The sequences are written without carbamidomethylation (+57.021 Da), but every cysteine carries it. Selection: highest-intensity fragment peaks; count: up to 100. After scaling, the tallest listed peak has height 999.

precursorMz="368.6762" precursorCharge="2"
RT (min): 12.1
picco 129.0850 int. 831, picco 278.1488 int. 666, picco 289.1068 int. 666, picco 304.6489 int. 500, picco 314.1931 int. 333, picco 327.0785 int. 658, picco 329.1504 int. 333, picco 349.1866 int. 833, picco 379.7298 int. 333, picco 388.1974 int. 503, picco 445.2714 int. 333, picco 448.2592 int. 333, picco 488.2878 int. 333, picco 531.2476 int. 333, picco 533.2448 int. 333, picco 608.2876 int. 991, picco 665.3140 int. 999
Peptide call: AGCVAMK
Chance of being right: 0.99
Chemical formula: C29H53N9O9S2
Theoretical neutral mass: 735.3408 Da
Matched intensity: 46%
Bond coverage: 5 of 6
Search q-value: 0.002
Protein match: Macrophage mannose receptor 1 (Mrc1, Q61830)
Position in protein: 598-604
Organism: Mus musculus
Precursor neutral mass: 735.338 Da
Residues the ladder does not order: M6-K7
Peak annotations:
y6: 665.3140
y5: 608.2876
y3: 349.1866
y2: 278.1488
y5(2+): 304.6489
y4: 448.2592

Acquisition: The sample is from Mus musculus. Sample conditions: material: liver. The enzyme used for digestion was trypsin. Recorded on TripleTOF 5600.